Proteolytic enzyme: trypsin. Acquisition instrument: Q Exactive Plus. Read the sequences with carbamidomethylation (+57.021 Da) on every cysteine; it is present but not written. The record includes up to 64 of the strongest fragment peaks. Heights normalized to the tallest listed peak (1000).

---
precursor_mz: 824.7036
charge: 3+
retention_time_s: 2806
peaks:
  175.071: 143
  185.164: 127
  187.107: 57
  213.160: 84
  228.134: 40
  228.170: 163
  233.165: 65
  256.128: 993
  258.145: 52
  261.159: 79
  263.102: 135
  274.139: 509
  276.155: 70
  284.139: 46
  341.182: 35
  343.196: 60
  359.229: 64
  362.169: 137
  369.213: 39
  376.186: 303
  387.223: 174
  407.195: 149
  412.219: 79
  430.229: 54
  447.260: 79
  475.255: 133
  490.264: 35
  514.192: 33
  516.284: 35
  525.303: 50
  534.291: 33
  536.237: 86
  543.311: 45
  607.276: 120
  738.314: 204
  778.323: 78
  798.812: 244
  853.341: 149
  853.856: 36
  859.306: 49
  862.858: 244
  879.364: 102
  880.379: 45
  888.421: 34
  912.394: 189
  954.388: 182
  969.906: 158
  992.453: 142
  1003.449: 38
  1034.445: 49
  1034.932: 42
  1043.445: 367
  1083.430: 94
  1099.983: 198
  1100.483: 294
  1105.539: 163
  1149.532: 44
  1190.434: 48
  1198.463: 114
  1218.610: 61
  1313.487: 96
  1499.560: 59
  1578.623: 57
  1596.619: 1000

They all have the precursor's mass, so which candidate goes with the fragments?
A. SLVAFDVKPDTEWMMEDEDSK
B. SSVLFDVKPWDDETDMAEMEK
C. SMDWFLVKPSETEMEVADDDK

The answer is B. The number of matched b and y ions is 0 for A, 22 for B and 0 for C.

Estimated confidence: very strong
Fragment assignments: 1596.619 y13; 256.128 b3-18; 274.139 b3; 1043.445 y17^2+; 376.186 int(LFD); 1100.483 y18^2+ M+1; 798.812 y13^2+; 862.858 y14^2+; 738.314 y6; 1099.983 y18^2+; 912.394 y15^2+; 954.388 y8; 387.223 b4; 228.170 int(VK); 969.906 y16^2+; 407.195 y3; 853.341 y7; 175.071 b2; 362.169 int(FDV); 263.102 int(FD); 475.255 int(VLFD); 185.164 int(VL-28); 607.276 y5; 1198.463 y10; 1313.487 y11; 1083.430 y9; 536.237 y4; 213.160 int(VL); 447.260 int(SVLF); 261.159 int(LF); 276.155 y2; 233.165 int(LF-28); 359.229 a4; 343.196 int(DVK); 1499.560 y12; 187.107 int(SV); 430.229 b8-17^2+; 258.145 y2-18; 284.139 int(PW); 1034.932 y17-17^2+; 369.213 b4-18; 853.856 y14-18^2+; 490.264 int(FDVK); 516.284 b5-18; 514.192 int(PWDD); 534.291 b5